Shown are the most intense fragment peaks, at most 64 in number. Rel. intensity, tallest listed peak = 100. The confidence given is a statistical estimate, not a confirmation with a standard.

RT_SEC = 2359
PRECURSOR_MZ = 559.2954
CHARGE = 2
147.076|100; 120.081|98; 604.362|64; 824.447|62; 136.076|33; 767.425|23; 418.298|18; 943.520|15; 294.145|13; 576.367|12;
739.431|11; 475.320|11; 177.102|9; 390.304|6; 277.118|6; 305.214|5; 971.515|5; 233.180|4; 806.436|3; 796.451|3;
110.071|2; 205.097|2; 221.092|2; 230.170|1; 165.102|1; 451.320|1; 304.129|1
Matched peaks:
  147.076 y1 +Q
  294.145 y2 +F
  418.298 b1 +(+304.21)-L
  475.320 b2 +G
  604.362 b3 +E
  767.425 b4 +Y
  824.447 b5 +G
  971.515 b6 +F
  277.118 y2-17
  806.436 b5-18
  390.304 a1
  576.367 a3
  739.431 a4
  796.451 a5
  943.520 a6
  177.102 internal GF-28
  205.097 internal GF
  221.092 internal YG
  120.081 imm F
  136.076 imm Y
  305.214 whole tag
Candidates, best first:
  (+304.21)-LGEYGFQ | 99%
Modifications: a TMTpro tag on the N-terminus
Formula: C46[13C]7H77N9[15N]2O15
Precursor error: -1.2 ppm
Matched intensity: 98%
Peptide ends: one end was not made by the enzyme
Residues whose order the peaks leave open: none

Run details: Organism(s): Mus musculus. The sample: extract: streptavidin-enriched biotinylated proteins; fraction: fraction 4. Peptides were produced with trypsin as the protease. Peptides were fragmented with HCD.